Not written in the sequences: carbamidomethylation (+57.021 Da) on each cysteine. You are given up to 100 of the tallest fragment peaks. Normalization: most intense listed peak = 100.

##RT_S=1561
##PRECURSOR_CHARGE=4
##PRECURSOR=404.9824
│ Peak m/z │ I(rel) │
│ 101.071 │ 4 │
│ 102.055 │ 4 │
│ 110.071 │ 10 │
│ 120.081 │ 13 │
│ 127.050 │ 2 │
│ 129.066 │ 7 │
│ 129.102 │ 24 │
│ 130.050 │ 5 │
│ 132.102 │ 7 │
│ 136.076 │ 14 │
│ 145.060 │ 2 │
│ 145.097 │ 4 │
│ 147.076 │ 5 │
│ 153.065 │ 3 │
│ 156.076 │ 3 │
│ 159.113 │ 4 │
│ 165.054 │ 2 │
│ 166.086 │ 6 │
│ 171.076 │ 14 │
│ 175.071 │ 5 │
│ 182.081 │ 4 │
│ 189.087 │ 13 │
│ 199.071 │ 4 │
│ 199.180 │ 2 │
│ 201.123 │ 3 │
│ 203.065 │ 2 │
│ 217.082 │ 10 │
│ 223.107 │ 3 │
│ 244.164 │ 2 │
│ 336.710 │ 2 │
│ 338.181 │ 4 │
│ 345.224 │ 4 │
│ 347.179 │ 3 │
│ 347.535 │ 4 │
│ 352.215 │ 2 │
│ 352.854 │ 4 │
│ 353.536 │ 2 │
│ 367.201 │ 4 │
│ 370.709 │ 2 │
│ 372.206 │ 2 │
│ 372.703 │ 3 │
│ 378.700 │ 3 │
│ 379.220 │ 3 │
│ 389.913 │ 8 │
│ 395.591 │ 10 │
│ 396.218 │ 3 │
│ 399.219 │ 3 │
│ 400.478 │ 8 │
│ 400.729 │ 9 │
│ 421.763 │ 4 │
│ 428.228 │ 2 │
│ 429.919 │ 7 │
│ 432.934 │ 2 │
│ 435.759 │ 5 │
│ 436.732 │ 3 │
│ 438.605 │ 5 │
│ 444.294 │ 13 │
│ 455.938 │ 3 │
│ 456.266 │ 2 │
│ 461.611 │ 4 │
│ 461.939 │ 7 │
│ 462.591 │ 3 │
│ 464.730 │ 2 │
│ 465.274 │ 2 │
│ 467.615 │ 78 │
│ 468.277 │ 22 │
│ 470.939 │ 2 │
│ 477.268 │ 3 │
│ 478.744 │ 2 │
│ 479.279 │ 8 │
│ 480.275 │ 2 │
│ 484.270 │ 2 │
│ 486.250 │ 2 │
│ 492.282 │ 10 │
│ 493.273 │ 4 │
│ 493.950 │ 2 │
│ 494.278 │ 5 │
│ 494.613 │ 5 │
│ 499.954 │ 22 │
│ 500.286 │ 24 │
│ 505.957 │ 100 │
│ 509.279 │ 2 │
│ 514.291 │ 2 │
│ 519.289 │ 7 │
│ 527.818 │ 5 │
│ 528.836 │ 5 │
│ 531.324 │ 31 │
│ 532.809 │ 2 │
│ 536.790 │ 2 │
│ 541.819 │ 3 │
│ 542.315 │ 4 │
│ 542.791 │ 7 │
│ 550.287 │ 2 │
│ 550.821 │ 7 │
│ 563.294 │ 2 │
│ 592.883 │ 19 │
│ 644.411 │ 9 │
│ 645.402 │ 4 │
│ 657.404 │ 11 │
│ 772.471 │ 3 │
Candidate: TDSEKRKQISVRGL, probability 0.99
Formula: C67H121N23O23; Error: -0.0 ppm; Share of listed intensity explained: 48%; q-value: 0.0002; Source protein: Glycogen phosphorylase, brain form (PYGB, P11216); Position in protein: 6-19
Marked peaks: 101.071 -> imm Q, 102.055 -> imm E, 132.102 -> y1+, 175.071 -> int DS-CO, 189.087 -> a2+, 199.071 -> b2-H2O+, 201.123 -> int IS, 203.065 -> int DS, 217.082 -> b2+, 345.224 -> y3+, 395.591 -> y10+++, 400.478 -> prec-H2O++++, 400.729 -> prec-NH3++++, 438.605 -> y11+++, 444.294 -> y4+, 467.615 -> y12+++, 478.744 -> b8-NH3++, 505.957 -> y13+++, 528.836 -> y9++, 531.324 -> y5+, 592.883 -> y10++, 644.411 -> y6+, 657.404 -> y11++, 772.471 -> y7+

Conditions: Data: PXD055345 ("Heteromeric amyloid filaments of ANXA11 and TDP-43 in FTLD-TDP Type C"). Derived from Homo sapiens. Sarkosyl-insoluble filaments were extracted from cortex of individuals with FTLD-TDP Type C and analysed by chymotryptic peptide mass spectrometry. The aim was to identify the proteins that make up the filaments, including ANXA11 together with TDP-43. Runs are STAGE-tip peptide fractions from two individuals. The sample: material: prefrontal cortex, sarkosyl-insoluble filament extract; clinical group: FTLD-TDP type C; extract: sarkosyl-insoluble, chymotrypsin digest; fraction: 2. Proteolysis was carried out with chymotrypsin. Recorded with HCD fragmentation (instrument: Q Exactive Plus).